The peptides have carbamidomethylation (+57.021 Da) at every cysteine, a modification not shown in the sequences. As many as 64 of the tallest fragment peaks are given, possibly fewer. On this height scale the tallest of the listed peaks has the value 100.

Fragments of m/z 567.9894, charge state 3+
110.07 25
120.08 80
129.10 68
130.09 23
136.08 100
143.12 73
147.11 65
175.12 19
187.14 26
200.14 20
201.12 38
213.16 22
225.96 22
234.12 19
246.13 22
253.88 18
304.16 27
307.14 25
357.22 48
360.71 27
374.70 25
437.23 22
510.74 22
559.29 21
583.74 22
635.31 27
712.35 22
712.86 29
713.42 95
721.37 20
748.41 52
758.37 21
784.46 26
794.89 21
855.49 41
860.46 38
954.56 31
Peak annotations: y(6) (713.42); y(1)-H2O (129.10); y(1) (147.11); b(7) (748.41); y(6)++ (357.22); y(8) (855.49); y(9) (954.56); b(6) (635.31); y(3)++ (187.14); y(7) (784.46); b(7)++ (374.70); imm H (110.07); y(1)-NH3 (130.09)
Ranking: {"PGEHTLIVAAPENLLK": 0.90}
Chemical formula: C77H128N20O23
Calculated mass: 1700.9461 Da
Error: +0.1 ppm
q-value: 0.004
Protein: Dolichyl-diphosphooligosaccharide--protein glycosyltransferase 48 kDa subunit (ddost, A0A2U9BYS6)
Residues: 177-192

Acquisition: Sample source (organism): Scophthalmus maximus. The sample: material: liver lipid droplets; time: 48 hours post-injection; treatment: PBS injection (control). The protein sample was treated with trypsin for digestion. Data were collected with HCD fragmentation on Q Exactive HF.